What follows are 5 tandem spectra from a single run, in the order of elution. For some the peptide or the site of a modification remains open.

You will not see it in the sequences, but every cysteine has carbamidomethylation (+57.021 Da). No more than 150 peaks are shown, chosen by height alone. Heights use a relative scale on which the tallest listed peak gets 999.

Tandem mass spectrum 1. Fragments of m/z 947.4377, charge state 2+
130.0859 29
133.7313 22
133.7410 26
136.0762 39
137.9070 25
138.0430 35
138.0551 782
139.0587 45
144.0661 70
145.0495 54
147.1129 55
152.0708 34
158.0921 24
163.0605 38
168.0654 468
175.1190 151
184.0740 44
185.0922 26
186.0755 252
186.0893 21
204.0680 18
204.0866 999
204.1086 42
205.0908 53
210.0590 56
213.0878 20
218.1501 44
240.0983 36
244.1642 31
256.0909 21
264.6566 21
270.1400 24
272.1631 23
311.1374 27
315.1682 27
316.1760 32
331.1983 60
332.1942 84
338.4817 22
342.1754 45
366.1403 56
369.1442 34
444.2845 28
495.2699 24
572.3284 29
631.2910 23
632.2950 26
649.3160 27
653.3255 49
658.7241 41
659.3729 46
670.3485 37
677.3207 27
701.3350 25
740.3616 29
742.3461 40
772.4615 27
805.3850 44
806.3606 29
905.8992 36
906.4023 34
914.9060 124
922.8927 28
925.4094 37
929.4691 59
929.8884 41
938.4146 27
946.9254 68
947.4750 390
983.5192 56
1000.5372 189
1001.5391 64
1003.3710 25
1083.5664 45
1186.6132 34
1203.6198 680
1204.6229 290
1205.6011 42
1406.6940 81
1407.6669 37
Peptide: NN[Glycan:HexNAc2Hex3]LSQISPK selected as M+1 (prob. 90%)
Taxon: Caenorhabditis elegans
Peak identities: y1 +K (147.1129) | y2 +P (244.1642) | y3 +S (331.1983) | y4 +I (444.2845) | y6 +SQ (659.3729) | y7 +L (772.4615) | b3 +NNL (342.1754) | b6 +SQI (670.3485) | y1-NH3 (130.0859) | b6-NH3 (653.3255) | b7-NH3 (740.3616) | HexNAc fragment oxonium (138.0551) | HexNAc fragment oxonium (144.0661) | HexNAc-2H2O oxonium (168.0654) | HexNAc-H2O oxonium (186.0755) | HexNAc oxonium (204.0866) | HexHexNAc oxonium (366.1403) | Y0 (1000.5372) | Y1 (1203.6198) | Y2 (1406.6940) | int SP (185.0922) | int NLS (315.1682) | HexNAc fragment oxonium isotope (139.0587) | HexNAc oxonium isotope (205.0908) | Y0 isotope (1001.5391) | Y1 isotope (1204.6229)

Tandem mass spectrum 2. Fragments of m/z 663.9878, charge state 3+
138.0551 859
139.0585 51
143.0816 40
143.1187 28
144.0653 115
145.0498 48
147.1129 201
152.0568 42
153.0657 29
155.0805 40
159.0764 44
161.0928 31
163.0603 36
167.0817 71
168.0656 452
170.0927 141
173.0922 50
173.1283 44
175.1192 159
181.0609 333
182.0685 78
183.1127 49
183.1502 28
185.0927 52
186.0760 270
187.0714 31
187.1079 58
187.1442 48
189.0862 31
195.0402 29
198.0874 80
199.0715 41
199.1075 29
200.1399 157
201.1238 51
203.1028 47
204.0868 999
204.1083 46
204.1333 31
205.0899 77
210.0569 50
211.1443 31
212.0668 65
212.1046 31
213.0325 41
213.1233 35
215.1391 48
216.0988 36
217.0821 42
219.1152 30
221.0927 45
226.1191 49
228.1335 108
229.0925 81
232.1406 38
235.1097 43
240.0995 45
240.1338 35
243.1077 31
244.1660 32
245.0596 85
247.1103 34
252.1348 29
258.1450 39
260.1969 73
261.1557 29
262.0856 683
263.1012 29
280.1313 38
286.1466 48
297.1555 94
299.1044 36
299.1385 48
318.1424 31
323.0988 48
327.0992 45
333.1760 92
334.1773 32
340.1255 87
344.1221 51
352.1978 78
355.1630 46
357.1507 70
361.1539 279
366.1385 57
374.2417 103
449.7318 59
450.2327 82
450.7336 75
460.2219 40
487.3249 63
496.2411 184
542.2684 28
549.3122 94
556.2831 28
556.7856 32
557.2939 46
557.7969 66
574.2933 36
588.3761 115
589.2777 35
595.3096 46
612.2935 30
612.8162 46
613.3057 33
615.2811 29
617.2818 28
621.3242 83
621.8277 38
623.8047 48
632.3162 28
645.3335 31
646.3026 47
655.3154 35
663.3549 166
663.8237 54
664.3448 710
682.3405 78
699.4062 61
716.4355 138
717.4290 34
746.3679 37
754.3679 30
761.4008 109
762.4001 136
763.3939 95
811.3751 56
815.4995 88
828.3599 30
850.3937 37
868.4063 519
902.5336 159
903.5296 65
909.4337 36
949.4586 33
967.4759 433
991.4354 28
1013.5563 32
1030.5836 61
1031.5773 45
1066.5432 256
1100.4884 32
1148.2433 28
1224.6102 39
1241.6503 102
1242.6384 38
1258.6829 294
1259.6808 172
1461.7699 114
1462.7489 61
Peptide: NN[Glycan:HexNAc2Hex2]QSVQTLNIK selected as M+1 (prob. 90%)
Taxon: Caenorhabditis elegans
Peak identities: y1 +K (147.1129) | y2 +I (260.1969) | y3 +N (374.2417) | y4 +L (487.3249) | y5 +T (588.3761) | y6 +Q (716.4355) | y7 +V (815.4995) | y8 +S (902.5336) | y9 +Q (1030.5836) | b2 +NN (229.0925) | b3 +Q (357.1507) | y6-NH3 (699.4062) | b2-NH3 (212.0668) | b3-NH3 (340.1255) | b8-NH3 (868.4063) | HexNAc fragment oxonium (138.0551) | HexNAc fragment oxonium (144.0653) | HexNAc-2H2O oxonium (168.0656) | HexNAc-H2O oxonium (186.0760) | HexNAc oxonium (204.0868) | HexHexNAc oxonium (366.1385) | Y0 (1258.6829) | Y1 (1461.7699) | int SV (187.1079) | int TL-CO (187.1442) | int QS-H2O (198.0874) | int VQ-CO (200.1399) | int TL (215.1391) | int QS (216.0988) | int VQ (228.1335) | int NQ (243.1077) | HexNAc fragment oxonium isotope (139.0585) | HexNAc oxonium isotope (205.0899) | y8 isotope (903.5296) | Y0 isotope (1259.6808)

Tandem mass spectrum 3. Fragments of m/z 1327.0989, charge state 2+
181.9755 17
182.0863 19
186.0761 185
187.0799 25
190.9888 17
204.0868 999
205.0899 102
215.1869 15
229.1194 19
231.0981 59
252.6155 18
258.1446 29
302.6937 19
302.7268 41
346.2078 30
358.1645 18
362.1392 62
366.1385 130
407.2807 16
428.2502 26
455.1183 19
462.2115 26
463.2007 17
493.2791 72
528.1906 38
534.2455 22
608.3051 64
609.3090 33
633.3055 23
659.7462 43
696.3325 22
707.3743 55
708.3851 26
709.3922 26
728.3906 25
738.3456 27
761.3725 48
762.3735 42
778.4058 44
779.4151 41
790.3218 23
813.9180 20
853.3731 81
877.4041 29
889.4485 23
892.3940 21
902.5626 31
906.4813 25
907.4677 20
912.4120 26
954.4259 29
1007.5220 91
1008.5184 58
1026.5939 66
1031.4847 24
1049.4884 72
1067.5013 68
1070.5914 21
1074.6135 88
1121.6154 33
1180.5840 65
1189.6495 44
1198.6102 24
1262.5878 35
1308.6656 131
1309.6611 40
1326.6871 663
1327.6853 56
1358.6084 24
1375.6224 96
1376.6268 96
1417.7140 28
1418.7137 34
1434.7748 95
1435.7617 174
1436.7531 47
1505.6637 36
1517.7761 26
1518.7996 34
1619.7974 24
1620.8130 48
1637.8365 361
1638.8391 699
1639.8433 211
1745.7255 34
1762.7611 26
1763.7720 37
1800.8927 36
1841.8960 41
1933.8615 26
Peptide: ISN[Glycan:HexNAc2Hex5]ITQAVDFAQK selected as M+2 (prob. 90%)
Taxon: Caenorhabditis elegans
Peak identities: y3 +AQK (346.2078) | y4 +F (493.2791) | y5 +D (608.3051) | y6 +V (707.3743) | y7 +A (778.4058) | y8 +Q (906.4813) | y9 +T (1007.5220) | b4 (428.2502) | b7 +TQA (728.3906) | y2-NH3 (258.1446) | y7-NH3 (761.3725) | y8-NH3 (889.4485) | HexNAc-H2O oxonium (186.0761) | HexNAc oxonium (204.0868) | HexHexNAc oxonium (366.1385) | Hex2HexNAc oxonium (528.1906) | Y0 (1434.7748) | Y1 (1637.8365) | HexNAc-H2O oxonium isotope (187.0799) | HexNAc oxonium isotope (205.0899) | y5 isotope (609.3090) | y7-NH3 isotope (762.3735) | y7 isotope (779.4151) | y9 isotope (1008.5184) | Y1 isotope (1638.8391) | Y1 2nd isotope (1639.8433)

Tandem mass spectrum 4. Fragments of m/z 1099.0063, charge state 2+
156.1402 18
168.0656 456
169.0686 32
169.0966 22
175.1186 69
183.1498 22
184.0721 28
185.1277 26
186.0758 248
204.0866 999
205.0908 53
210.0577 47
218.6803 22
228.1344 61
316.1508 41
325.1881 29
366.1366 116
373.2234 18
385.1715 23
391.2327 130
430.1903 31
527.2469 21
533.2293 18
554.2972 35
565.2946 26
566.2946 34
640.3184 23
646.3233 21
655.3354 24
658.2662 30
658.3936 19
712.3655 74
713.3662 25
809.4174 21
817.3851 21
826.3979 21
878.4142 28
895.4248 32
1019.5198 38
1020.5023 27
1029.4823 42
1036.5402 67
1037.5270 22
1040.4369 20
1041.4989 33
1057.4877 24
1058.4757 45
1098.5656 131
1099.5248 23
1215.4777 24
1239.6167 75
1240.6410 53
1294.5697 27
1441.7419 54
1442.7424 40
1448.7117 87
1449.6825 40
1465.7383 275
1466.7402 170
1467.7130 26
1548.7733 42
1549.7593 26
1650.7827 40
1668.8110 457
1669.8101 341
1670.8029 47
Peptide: SDLNPLN[Glycan:HexNAc2Hex2]GTYPFK selected as M+1 (prob. 90%)
Taxon: Caenorhabditis elegans
Peak identities: y3 +PFK (391.2327) | y4 +Y (554.2972) | y5 +T (655.3354) | y6 +G (712.3655) | y7 +N (826.3979) | y9 +PL (1036.5402) | b3 +SDL (316.1508) | b4 +N (430.1903) | b5 +P (527.2469) | b6 +L (640.3184) | y3-H2O (373.2234) | y9-NH3 (1019.5198) | b9-NH3 (895.4248) | b10-H2O (1057.4877) | b10-NH3 (1058.4757) | HexNAc-2H2O oxonium (168.0656) | HexNAc-H2O oxonium (186.0758) | HexNAc oxonium (204.0866) | HexHexNAc oxonium (366.1366) | Y0 (1465.7383) | Y1 (1668.8110) | int LN (228.1344) | int LNP (325.1881) | HexNAc-2H2O oxonium isotope (169.0686) | HexNAc oxonium isotope (205.0908) | y6 isotope (713.3662) | Y0 isotope (1466.7402) | Y1 isotope (1669.8101) | Y1 2nd isotope (1670.8029)

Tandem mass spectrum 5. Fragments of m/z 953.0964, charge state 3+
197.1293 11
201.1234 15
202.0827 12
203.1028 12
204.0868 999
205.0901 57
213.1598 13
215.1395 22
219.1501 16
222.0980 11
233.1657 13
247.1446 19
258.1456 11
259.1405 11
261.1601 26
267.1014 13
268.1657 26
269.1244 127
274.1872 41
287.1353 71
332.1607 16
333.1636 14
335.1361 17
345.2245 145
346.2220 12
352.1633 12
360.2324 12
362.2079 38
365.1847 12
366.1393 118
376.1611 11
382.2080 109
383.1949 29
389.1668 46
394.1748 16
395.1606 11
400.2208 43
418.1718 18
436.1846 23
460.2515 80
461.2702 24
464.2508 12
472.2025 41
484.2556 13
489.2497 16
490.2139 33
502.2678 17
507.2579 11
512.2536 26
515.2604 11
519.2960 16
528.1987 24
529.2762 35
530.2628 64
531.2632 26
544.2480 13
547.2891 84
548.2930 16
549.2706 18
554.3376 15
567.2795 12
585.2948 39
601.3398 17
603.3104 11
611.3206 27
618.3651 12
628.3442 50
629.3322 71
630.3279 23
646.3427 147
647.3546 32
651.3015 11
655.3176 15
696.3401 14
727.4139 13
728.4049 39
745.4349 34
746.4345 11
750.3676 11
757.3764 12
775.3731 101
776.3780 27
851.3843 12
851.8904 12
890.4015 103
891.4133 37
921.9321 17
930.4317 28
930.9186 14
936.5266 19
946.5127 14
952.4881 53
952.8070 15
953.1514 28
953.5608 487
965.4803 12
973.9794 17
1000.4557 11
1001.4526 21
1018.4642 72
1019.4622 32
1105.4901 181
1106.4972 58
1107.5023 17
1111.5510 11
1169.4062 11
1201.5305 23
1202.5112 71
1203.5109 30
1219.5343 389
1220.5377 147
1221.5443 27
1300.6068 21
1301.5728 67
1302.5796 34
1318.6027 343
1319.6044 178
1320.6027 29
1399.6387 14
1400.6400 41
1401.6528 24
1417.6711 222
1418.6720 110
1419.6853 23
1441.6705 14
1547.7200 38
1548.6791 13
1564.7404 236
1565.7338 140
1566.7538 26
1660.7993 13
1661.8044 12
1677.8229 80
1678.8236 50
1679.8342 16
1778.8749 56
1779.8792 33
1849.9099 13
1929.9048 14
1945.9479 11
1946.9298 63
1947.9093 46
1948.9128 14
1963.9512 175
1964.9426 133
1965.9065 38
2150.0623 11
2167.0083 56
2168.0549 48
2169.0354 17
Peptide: none found

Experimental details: Organisms in this study: Caenorhabditis elegans and Homo sapiens. Worm lysates were used for GFP-Trap or UV-crosslinked biotinylated-probe mRNA pull-down. Bound proteins were digested on-bead with the iST kit (trypsin) and measured label-free on a Q Exactive HF. Peptides were generated by digestion with trypsin. Run on Q Exactive HF, fragmented with HCD.